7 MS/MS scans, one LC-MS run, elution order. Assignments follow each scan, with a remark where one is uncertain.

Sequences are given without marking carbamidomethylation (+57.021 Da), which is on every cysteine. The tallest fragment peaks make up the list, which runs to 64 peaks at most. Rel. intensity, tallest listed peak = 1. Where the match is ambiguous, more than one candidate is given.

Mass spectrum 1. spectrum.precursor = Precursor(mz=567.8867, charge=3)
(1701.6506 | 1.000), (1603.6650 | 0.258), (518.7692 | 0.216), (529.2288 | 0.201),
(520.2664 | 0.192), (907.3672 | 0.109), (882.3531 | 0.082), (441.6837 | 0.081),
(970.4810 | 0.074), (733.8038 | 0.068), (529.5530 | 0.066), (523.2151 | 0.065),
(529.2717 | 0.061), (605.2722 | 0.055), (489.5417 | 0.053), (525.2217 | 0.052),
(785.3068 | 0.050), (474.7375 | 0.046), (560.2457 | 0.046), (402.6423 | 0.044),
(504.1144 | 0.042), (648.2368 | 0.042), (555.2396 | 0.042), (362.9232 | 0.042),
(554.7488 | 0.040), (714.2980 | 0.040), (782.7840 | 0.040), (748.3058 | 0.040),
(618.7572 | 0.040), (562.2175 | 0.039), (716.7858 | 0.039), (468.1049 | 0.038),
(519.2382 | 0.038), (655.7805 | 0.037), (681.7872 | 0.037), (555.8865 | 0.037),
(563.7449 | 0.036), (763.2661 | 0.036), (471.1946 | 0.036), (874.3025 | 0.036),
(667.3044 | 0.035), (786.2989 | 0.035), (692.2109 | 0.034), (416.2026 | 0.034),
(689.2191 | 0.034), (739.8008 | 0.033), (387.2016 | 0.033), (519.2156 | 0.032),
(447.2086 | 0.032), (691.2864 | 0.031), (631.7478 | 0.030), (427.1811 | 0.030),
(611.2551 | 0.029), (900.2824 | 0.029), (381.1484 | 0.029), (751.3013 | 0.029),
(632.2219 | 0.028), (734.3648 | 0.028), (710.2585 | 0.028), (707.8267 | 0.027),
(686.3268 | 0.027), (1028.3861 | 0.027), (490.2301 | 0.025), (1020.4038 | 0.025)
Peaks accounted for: 648.2368 = y4; 785.3068 = y5; 882.3531 = y6; 441.6837 = y6²⁺; 655.7805 = y10²⁺; 782.7840 = y12²⁺; 692.2109 = b6; 618.7572 = y9-NH3²⁺; 733.8038 = y12-H3PO4²⁺; 562.2175 = prec-NH3³⁺; 1701.6506 = prec
Hits:
#1 HS[Phospho]SGQDKPHETY[Phospho]R: 65%
#2 HSS[Phospho]GQDKPHETY[Phospho]R: 25%
The peaks do not settle the modification site.

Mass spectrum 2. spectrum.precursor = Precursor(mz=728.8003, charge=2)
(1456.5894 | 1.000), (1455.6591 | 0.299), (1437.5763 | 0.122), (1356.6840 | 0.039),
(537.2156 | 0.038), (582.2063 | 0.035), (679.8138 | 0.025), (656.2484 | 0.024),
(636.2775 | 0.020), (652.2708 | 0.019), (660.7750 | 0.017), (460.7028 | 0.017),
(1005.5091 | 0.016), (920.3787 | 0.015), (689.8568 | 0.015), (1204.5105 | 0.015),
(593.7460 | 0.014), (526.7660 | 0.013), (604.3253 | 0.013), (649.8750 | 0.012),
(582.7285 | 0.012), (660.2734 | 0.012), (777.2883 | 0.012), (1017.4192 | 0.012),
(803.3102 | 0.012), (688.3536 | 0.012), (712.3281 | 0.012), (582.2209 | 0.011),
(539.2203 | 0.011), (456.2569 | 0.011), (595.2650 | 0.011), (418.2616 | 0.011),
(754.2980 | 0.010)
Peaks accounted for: 537.2156 = y3; 636.2775 = y4; 1204.5105 = y10; 660.2734 = y11²⁺; 920.3787 = b9; 460.7028 = b9²⁺; 582.2063 = b10²⁺; 593.7460 = y10-H2O²⁺; 803.3102 = b8-H2O; 679.8138 = prec-H3PO4²⁺; 1456.5894 = prec; 660.7750 = y11²⁺ isotope
Hits:
#1 HDGSHEGTVY[Phospho]FK: 90%
Molecular formula: C61H86N17O23P
Mass error: +2.8 ppm
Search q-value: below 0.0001
Stretches of unproven order: G3-T8, F11-K12

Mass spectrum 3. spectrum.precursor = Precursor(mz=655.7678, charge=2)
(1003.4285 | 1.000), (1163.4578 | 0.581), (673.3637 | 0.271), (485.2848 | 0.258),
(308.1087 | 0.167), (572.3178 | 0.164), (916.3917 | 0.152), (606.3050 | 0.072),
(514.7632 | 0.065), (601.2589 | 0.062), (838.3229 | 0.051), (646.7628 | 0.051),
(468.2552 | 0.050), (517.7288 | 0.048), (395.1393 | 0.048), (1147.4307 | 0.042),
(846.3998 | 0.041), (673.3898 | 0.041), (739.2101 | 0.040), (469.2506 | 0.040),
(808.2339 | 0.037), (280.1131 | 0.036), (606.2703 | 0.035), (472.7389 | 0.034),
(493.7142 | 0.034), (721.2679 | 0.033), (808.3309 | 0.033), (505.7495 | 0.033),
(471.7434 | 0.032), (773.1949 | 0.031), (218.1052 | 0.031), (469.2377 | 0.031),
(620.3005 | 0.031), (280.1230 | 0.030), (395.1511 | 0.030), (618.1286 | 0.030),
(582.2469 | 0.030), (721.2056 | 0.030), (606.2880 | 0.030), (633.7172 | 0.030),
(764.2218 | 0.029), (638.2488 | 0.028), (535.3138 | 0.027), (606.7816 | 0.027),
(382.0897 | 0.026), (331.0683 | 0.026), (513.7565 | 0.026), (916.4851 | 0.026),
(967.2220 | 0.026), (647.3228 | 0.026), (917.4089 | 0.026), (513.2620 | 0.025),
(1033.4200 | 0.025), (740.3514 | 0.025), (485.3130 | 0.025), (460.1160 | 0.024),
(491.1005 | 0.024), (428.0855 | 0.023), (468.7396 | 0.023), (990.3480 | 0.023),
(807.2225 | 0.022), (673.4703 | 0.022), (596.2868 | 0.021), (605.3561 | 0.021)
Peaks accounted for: 485.2848 = y4; 572.3178 = y5; 673.3637 = y6; 916.3917 = y7; 1003.4285 = y8; 1163.4578 = y9; 308.1087 = b2; 395.1393 = b3; 739.2101 = b5; 468.2552 = y4-NH3; 721.2056 = b5-H2O; 808.2339 = b6-H2O; 280.1131 = a2; 606.7816 = prec-H3PO4²⁺; 646.7628 = prec-H2O²⁺; 331.0683 = internal-SY[Phospho]; 491.1005 = internal-CSY[Phospho]
Hits:
#1 FCSY[Phospho]TSPNVR: 99%
Molecular formula: C53H80N15O20PS
Mass error: +3.7 ppm
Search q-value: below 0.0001
Stretches of unproven order: P7-R10

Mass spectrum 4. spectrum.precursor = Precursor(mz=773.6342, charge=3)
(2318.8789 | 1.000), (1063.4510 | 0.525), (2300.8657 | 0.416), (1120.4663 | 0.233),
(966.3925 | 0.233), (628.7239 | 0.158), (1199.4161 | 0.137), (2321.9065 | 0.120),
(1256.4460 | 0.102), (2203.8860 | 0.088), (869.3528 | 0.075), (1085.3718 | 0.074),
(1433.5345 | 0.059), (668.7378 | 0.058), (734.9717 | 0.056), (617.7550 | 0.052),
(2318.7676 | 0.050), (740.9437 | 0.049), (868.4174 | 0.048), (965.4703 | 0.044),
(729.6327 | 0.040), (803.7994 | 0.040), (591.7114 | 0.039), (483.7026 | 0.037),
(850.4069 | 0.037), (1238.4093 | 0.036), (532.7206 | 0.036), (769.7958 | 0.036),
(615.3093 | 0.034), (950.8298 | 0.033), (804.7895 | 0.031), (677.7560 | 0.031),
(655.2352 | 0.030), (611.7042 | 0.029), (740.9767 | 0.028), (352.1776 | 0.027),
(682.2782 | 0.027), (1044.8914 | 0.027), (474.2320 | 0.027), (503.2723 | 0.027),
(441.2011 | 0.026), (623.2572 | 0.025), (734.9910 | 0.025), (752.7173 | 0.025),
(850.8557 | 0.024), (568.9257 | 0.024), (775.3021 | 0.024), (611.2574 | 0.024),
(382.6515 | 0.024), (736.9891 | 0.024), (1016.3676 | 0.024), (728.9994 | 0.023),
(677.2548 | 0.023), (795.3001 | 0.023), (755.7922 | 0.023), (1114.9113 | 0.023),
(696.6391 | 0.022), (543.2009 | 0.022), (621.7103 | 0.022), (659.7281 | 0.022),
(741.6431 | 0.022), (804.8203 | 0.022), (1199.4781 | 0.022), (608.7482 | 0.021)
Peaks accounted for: 615.3093 = y5; 869.3528 = y7; 966.3925 = y8; 483.7026 = y8²⁺; 1063.4510 = y9; 1120.4663 = y10; 617.7550 = y11²⁺; 682.2782 = y12²⁺; 1044.8914 = y18²⁺; 1085.3718 = b9; 543.2009 = b9²⁺; 1199.4161 = b10; 1256.4460 = b11; 628.7239 = b11²⁺; 677.2548 = b12²⁺; 382.6515 = y6-H2O²⁺; 868.4174 = y8-H3PO4; 965.4703 = y9-H3PO4; 608.7482 = y11-H2O²⁺; 795.3001 = y14-H2O²⁺; 441.2011 = b4-NH3; 591.7114 = b10-NH3²⁺; 1238.4093 = b11-H2O; 668.7378 = b12-NH3²⁺; 1433.5345 = b13-NH3; 803.7994 = b15-H3PO4²⁺; 740.9767 = prec-H3PO4³⁺; 2318.8789 = prec; 677.7560 = b12²⁺ isotope
Hits:
#1 TEARSS[Phospho]DEENGPPSS[Phospho]PDLDR: 35%
#2 TEARS[Phospho]SDEENGPPSS[Phospho]PDLDR: 30%
#3 T[Phospho]EARSSDEENGPPSS[Phospho]PDLDR: 10%
#4 TEARSS[Phospho]DEENGPPS[Phospho]SPDLDR: 5%
#5 other: 20%
The peaks do not settle the modification site.

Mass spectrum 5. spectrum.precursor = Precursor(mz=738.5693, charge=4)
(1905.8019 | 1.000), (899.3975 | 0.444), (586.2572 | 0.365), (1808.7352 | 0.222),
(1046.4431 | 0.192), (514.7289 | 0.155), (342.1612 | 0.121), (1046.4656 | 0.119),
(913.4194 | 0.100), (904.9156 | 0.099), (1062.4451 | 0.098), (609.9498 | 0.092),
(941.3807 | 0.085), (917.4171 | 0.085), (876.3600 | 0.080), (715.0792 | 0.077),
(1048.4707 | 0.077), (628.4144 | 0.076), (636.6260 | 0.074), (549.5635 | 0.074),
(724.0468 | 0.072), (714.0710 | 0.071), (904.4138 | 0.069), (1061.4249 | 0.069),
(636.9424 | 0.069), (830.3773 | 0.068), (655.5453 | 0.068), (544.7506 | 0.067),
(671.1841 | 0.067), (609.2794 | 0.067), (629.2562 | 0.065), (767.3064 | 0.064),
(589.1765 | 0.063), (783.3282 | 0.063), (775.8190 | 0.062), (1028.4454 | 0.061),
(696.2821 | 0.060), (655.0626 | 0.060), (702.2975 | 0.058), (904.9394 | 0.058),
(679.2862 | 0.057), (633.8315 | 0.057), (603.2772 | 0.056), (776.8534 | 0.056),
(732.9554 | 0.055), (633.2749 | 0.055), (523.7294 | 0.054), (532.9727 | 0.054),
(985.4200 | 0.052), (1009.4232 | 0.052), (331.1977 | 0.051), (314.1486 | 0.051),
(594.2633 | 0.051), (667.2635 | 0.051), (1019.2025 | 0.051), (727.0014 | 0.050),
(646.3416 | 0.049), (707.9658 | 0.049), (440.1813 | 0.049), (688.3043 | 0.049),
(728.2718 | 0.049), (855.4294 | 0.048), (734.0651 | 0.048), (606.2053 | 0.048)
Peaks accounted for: 646.3416 = y6; 876.3600 = y15²⁺; 1808.7352 = y16; 1905.8019 = y17; 1061.4249 = y19²⁺; 707.9658 = y19³⁺; 586.2572 = b6; 342.1612 = b7²⁺; 830.3773 = b8; 917.4171 = b9; 1046.4431 = b10; 523.7294 = b10²⁺; 776.8534 = y14-H3PO4²⁺; 904.4138 = y17-H3PO4²⁺; 1009.4232 = y18-NH3²⁺; 899.3975 = b9-H2O; 1028.4454 = b10-H2O; 514.7289 = b10-H2O²⁺; 714.0710 = prec-H3PO4⁴⁺; 734.0651 = prec-H2O⁴⁺; 904.9156 = y17-H3PO4²⁺ isotope
Hits:
#1 RGEGDAPFSEPGTTSTQRPS[Phospho]S[Phospho]PETATK: 25%
#2 RGEGDAPFSEPGTTS[Phospho]TQRPSS[Phospho]PETATK: 15%
#3 RGEGDAPFSEPGTT[Phospho]STQRPSS[Phospho]PETATK: 10%
#4 RGEGDAPFSEPGTTST[Phospho]QRPSS[Phospho]PETATK: 5%
#5 other: 45%
The peaks do not settle the modification site.

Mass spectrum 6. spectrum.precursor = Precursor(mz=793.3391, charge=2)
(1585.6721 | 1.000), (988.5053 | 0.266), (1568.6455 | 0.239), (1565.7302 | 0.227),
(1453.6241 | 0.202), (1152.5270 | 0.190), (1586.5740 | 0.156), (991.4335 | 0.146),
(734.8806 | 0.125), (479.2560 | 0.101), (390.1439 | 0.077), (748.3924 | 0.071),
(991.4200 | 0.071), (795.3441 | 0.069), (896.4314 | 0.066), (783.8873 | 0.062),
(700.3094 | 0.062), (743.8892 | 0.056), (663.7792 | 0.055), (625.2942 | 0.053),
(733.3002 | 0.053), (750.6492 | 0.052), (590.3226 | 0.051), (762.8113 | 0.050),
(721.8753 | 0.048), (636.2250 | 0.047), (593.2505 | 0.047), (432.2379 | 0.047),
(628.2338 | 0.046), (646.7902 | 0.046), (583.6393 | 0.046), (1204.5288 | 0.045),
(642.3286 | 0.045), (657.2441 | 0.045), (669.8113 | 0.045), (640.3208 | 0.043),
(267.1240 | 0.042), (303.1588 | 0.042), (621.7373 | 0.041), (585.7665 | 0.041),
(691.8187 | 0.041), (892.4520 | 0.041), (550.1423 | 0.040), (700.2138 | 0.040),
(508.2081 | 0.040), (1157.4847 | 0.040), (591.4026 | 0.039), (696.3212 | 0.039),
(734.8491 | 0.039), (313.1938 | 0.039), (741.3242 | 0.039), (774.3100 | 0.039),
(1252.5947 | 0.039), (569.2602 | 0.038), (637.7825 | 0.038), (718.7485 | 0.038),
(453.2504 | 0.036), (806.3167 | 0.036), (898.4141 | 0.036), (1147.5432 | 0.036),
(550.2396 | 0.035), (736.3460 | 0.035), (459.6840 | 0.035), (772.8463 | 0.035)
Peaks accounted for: 748.3924 = y6; 991.4335 = y7; 1204.5288 = y9; 637.7825 = y10-NH3²⁺; 1585.6721 = prec
Hits:
#1 MYSNVY[Phospho]YHITSK: 80%
#2 MYSNVYY[Phospho]HITSK: 5%
#3 other: 15%
The peaks do not settle the modification site.

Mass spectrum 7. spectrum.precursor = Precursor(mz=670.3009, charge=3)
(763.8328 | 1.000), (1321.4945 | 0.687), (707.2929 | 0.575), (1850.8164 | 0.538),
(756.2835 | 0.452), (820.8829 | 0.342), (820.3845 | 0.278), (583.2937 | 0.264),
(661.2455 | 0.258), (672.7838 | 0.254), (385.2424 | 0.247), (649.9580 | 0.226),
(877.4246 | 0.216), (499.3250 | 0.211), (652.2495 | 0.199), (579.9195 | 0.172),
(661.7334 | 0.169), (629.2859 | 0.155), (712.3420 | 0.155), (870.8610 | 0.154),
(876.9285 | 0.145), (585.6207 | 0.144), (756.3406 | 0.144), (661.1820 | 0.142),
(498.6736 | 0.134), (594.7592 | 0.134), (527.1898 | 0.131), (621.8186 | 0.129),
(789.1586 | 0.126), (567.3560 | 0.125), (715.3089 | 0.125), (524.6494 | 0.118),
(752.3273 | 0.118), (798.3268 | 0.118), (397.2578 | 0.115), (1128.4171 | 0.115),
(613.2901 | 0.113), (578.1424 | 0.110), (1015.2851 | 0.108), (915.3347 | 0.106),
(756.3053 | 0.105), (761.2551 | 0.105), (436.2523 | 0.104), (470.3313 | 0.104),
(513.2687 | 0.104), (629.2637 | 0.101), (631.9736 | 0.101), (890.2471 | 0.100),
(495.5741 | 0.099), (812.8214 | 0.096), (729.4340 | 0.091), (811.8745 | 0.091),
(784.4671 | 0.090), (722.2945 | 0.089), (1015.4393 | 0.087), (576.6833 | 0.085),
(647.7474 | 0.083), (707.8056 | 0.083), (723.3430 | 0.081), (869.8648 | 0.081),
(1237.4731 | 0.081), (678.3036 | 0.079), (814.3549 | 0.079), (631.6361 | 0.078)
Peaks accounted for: 583.2937 = y5; 712.3420 = y6; 629.2637 = y11²⁺; 672.7838 = y12²⁺; 756.2835 = y13²⁺; 812.8214 = y14²⁺; 1850.8164 = y16; 385.2424 = b4; 707.2929 = y13-H3PO4²⁺; 763.8328 = y14-H3PO4²⁺; 820.3845 = y15-H3PO4²⁺; 876.9285 = y16-H3PO4²⁺; 567.3560 = b6-H3PO4; 820.8829 = y15-H3PO4²⁺ isotope; 877.4246 = y16-H3PO4²⁺ isotope
Hits:
#1 GTILIS[Phospho]SEEGETEANNHK: 80%
#2 GTILISS[Phospho]EEGETEANNHK: 5%
#3 other: 15%
The peaks do not settle the modification site.

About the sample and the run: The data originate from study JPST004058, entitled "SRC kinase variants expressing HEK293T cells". Biological source: Homo sapiens. Lysate digested with EasyPep Mini kit; phosphopeptides enriched with High-Select TiO2 kit; LC-MS/MS. Conditions of this sample: strain: HEK293T; material: cell lysate; extract: TiO2 phosphopeptide enrichment. Protein digestion was performed with trypsin.